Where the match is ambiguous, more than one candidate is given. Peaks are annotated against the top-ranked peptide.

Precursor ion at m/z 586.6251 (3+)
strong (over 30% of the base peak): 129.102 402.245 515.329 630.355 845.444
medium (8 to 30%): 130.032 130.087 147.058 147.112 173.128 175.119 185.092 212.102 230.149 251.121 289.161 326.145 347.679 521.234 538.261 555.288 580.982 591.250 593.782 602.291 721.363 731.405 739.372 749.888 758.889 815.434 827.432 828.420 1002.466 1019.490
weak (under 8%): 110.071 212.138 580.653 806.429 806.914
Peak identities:
175.119 y1
289.161 y2
402.245 y3
515.329 y4
630.355 y5
731.405 y6
845.444 y7
1019.490 y8
602.291 y10^2+
230.149 b2
555.288 b5
739.372 b7
827.432 y7-H2O
828.420 y7-NH3
1002.466 y8-NH3
593.782 y10-NH3^2+
212.138 b2-H2O
538.261 b5-NH3
721.363 b7-H2O
185.092 int PS
212.102 int PN
326.145 int PNN
Candidate sequences:
#1 KTPNNPSC[Propionamide]NTDLINR [90%]
Mods: propionamide on C8
Chemical formula: C71H120N24O26S
Calculated monoisotopic mass: 1756.8526 Da
Explained intensity: 61%
Cleavages seen: 10 of 14
Measured neutral mass: 1756.853 Da

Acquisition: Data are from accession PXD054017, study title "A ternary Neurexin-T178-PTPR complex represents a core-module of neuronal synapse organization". Species listed for the study: Mus musculus and Rattus norvegicus. Sample details: material: brain membrane fraction; treatment: none (input membranes); method: Q Exactive HF-X, HCD top25. Proteins were digested with trypsin. The fragmentation method was HCD.